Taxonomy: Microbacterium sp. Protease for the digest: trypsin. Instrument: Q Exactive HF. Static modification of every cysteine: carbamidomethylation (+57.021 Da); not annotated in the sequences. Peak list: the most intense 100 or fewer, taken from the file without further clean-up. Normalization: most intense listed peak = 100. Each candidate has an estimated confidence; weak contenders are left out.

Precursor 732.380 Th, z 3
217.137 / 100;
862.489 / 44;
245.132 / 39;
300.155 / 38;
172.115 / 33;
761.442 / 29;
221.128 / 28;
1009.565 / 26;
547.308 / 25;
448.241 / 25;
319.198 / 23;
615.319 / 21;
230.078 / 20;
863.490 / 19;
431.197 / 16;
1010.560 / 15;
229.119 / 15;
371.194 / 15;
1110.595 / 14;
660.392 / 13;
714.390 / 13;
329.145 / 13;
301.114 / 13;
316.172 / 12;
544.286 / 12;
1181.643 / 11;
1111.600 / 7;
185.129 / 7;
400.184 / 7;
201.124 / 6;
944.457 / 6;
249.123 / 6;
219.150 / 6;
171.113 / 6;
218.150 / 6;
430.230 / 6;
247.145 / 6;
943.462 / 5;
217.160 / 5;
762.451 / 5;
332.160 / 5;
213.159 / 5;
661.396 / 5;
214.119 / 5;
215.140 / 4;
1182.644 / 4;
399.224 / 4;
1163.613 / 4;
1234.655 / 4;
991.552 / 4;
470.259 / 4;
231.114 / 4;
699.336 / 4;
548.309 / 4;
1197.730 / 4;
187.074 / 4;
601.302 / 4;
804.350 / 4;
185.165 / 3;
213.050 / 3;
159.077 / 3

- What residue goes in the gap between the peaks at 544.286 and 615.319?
  The gap is 71.033, which matches alanine (A), residue mass 71.037.

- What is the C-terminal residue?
  The residue is lysine (K).

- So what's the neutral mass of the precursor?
  A neutral mass of 2194.118 Da follows from (m/z − 1.00728) × 3.

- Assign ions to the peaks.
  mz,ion
218.150,y(2) +AK
319.198,y(3) +T
448.241,y(4) +E
547.308,y(5) +V
660.392,y(6) +L
761.442,y(7) +T
862.489,y(8) +T
1009.565,y(9) +F
1110.595,y(10) +T
1181.643,y(11) +A
245.132,b(2) +ML
316.172,b(3) +A
431.197,b(4) +D
544.286,b(5) +L
615.319,b(6) +A
714.390,b(7) +V
943.462,b(9) +ND
201.124,y(2)-NH3
430.230,y(4)-H2O
991.552,y(9)-H2O
1234.655,y(12)-H2O
217.137,a(2)
159.077,internal AD-CO
171.113,internal AV
185.129,internal LA
185.165,internal LV-CO
187.074,internal AD
213.159,internal LV
214.119,internal VN
215.140,internal TL
221.128,internal TF-CO
229.119,internal DL
230.078,internal ND
231.114,internal TF-H2O
249.123,internal TF
300.155,internal LAD
301.114,internal NDA
329.145,internal VND
371.194,internal ADLA
399.224,internal DLAV
400.184,internal AVND
548.309,y(5) 13C
661.396,y(6) 13C
762.451,y(7) 13C
863.490,y(8) 13C
1010.560,y(9) 13C
1111.600,y(10) 13C
1182.644,y(11) 13C

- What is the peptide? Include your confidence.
  MLADLAVNDAATFTTLVETAK
P(correct): 99%

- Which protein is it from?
  Large ribosomal subunit protein bL20 (rplT, A0A4Y4B6B8, Microbacterium maritypicum), residues 94 to 114.

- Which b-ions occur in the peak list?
  b2, b3, b4, b5, b6, b7 and b9.

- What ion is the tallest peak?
  m/z 217.137 corresponds to a(2), i.e. the first 2 residues (ML), charge 1+, minus CO.

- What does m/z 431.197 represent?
  The annotation at m/z 431.197 is b(4), which stands for the first 4 residues (MLAD), charge 1+.